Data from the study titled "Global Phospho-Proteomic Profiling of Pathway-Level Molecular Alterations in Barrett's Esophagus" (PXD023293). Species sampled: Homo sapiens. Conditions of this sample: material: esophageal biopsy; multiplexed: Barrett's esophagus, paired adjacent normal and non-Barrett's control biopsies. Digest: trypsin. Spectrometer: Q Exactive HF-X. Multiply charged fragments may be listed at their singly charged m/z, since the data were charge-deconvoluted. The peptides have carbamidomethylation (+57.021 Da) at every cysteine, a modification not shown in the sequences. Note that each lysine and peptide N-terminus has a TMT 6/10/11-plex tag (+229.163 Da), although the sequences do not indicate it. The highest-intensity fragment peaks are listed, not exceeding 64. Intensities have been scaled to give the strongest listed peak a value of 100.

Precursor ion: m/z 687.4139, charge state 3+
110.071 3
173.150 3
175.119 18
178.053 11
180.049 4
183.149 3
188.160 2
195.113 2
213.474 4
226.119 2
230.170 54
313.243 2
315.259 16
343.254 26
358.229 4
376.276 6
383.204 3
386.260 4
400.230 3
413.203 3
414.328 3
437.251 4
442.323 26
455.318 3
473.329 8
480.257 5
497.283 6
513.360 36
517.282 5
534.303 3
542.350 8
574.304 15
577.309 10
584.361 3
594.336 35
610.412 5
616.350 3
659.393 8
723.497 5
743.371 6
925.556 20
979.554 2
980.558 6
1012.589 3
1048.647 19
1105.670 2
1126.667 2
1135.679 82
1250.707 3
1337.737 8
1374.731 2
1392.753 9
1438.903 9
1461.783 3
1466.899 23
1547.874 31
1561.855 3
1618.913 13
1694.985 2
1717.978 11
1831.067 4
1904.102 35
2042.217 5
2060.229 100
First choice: IVAPISDSPKPPPQR
Match probability: 0.99
Competing matches: nothing close
Mods: only the fixed ones
Mass error: +0.2 ppm
Explained intensity: 77%
Cleavages seen: 12 of 14
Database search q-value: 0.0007
From protein: 6-phosphogluconolactonase (PGLS, O95336)
Organism: Homo sapiens
Precursor neutral mass: 2059.220 Da
Stretches of unproven order: P9-K10, P13-Q14
Marked peaks: 175.119 = y1, 400.230 = y3, 497.283 = y4, 594.336 = y5, 1048.647 = y7, 1135.679 = y8, 1250.707 = y9, 1337.737 = y10, 1547.874 = y12, 1618.913 = y13, 1717.978 = y14, 343.254 = b1, 442.323 = b2, 513.360 = b3, 610.412 = b4, 723.497 = b5, 925.556 = b7, 1012.589 = b8, 1466.899 = b10, 383.204 = y3-NH3, 480.257 = y4-NH3, 577.309 = y5-NH3, 315.259 = a1, 414.328 = a2, 1438.903 = a10, 2060.229 = p, 195.113 = int(PP), 226.119 = int(PQ), 413.203 = int(PISD), 455.318 = int(PK), 542.350 = int(SPK), 230.170 = tag ion